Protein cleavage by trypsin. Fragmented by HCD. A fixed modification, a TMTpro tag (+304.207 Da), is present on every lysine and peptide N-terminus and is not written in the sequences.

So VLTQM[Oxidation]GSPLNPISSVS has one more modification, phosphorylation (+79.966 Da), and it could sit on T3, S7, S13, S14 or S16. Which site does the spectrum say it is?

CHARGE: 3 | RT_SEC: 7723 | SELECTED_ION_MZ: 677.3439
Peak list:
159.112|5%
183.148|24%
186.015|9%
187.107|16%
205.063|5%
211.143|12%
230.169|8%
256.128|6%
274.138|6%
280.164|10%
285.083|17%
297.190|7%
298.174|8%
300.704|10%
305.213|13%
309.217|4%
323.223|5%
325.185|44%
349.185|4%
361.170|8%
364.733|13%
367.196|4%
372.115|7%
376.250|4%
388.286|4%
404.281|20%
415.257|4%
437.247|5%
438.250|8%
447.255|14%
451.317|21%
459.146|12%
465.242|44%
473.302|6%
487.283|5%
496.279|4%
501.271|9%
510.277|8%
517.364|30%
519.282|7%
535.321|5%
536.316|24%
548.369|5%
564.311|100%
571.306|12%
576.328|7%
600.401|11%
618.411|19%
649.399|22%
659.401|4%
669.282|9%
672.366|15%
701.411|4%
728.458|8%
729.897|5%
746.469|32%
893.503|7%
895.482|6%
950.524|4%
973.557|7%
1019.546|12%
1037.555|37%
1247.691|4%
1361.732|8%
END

Ion evidence (y1 at 186.015 and y2 at 285.083) fits S16, not S14. S16 accounts for y1 at 186.015, y2 at 285.083 and y3 at 372.115, which S13 cannot do. For y2 at 285.083, y4 at 459.146 and b7 at 1037.555, S16 gives a match and placement on S7 gives none. Assigned site S16: VLTQM[Oxidation]GSPLNPISSVS[Phospho].

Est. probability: 0.95
Interpreted peaks:
| m/z | ion |
|---|---|
| 186.015 | y1 |
| 285.083 | y2 |
| 372.115 | y3 |
| 459.146 | y4 |
| 669.282 | y6 |
| 404.281 | b1 |
| 517.364 | b2 |
| 618.411 | b3 |
| 746.469 | b4 |
| 893.503 | b5 |
| 950.524 | b6 |
| 1037.555 | b7 |
| 1247.691 | b9 |
| 1361.732 | b10 |
| 187.107 | y2-98 |
| 274.138 | y3-98 |
| 361.170 | y4-98 |
| 571.306 | y6-98 |
| 895.482 | y9-98 |
| 600.401 | b3-18 |
| 728.458 | b4-18 |
| 973.557 | b7-64 |
| 1019.546 | b7-18 |
| 280.164 | internal SPL-18 |
| 298.174 | internal SPL |
| 325.185 | internal PLN |
| 535.321 | internal PLNPI |
| 305.213 | whole tag |